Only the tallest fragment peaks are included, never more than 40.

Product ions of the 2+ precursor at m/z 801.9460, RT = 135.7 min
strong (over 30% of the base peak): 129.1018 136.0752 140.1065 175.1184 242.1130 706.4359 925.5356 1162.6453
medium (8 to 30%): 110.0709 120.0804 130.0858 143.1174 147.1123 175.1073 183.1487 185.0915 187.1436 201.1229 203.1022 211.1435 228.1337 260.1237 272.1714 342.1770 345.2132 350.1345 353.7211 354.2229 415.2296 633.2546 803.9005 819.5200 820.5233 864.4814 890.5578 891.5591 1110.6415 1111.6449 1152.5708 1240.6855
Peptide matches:
  INNVNK(+56.03)ALDFIASK, probability 40%
  other, probability 60%
Observed mass: 1601.877 Da
Matched peaks:
147.1123: y1
864.4814: y8
1162.6453: y10
228.1337: b2
342.1770: b3
129.1018: y1-H2O
130.0858: y1-NH3
120.0804: immonium F

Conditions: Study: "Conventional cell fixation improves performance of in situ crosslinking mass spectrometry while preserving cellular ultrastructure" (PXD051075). The study's record names Escherichia coli and Homo sapiens. Enzyme: trypsin. Fragmentation was carried out by HCD, with Orbitrap Eclipse as the instrument.